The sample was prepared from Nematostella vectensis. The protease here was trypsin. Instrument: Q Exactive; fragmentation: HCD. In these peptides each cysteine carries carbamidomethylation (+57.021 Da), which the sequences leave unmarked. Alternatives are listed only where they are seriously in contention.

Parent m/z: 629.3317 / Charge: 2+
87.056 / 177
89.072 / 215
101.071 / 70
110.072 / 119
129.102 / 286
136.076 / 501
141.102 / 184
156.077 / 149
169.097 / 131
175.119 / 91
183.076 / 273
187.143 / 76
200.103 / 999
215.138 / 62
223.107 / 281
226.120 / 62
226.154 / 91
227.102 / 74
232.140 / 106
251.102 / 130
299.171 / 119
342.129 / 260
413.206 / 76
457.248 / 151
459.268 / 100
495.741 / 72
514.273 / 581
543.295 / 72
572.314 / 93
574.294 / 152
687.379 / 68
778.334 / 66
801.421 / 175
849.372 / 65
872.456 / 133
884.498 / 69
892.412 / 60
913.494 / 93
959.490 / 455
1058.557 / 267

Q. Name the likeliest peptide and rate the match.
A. AQVSANIDQVGR
Match probability: 99%

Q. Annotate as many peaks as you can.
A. y1 (175.119), y2 (232.140), y4 (459.268), y5 (574.294), y6 (687.379), y7 (801.421), y8 (872.456), y9 (959.490), y10 (1058.557), b2 (200.103), b3 (299.171), b2-NH3 (183.076), immonium N (87.056), immonium Q (101.071)